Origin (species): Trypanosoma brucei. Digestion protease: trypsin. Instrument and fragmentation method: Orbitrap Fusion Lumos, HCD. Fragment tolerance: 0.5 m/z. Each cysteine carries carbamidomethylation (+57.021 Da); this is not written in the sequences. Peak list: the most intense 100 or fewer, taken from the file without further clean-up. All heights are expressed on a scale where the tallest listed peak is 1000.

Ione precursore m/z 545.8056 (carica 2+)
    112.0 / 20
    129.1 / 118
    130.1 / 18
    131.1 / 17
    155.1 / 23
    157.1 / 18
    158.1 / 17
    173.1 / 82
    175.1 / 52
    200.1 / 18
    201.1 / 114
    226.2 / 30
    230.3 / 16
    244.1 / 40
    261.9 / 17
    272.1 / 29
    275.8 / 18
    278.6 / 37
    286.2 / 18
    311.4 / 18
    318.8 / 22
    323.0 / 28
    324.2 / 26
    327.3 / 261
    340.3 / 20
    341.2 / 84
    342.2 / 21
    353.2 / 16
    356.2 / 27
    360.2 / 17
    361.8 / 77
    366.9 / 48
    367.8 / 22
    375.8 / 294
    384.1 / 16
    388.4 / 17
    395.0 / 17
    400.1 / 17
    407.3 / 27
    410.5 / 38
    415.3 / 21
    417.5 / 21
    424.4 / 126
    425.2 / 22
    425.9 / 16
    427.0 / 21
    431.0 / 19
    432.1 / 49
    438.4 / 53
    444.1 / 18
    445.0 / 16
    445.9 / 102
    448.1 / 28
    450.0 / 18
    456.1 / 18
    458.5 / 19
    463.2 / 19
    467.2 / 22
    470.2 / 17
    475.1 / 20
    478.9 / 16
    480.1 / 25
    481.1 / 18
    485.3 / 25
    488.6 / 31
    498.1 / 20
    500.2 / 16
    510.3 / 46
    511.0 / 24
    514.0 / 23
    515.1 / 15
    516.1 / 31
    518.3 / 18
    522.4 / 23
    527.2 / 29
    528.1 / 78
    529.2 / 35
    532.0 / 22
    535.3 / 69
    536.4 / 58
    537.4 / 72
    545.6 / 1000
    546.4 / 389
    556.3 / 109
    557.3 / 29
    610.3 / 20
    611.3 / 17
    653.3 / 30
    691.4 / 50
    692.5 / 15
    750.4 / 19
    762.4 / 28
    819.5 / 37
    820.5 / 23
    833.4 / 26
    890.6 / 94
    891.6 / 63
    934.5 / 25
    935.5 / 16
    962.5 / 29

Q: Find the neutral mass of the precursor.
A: The neutral mass is 1089.597 Da, from (m/z − 1.00728) × 2.

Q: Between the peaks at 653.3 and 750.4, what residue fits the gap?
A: The match is proline (P): gap 97.1, residue mass 97.1.

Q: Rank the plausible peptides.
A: AEAQRPPPPK
Confidence: 99%
Runners-up: n/a

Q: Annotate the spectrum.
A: b7 2+ = 375.8, b6 2+ = 327.3, b8 2+ = 424.4, y1-H2O = 129.1, b2 = 201.1, b5 = 556.3, y8 2+ = 445.9, y8 = 890.6, y3 = 341.2, a2 = 173.1, y5 = 535.3, y8 isotope = 891.6, y4 = 438.4, y6 = 691.4, y9 2+ = 510.3, y7 2+ = 410.5, y7 = 819.5, y2-H2O = 226.2, b6 = 653.3, b3 = 272.1, b5 isotope = 557.3, y7 isotope = 820.5, b7 = 750.4, y6 isotope = 692.5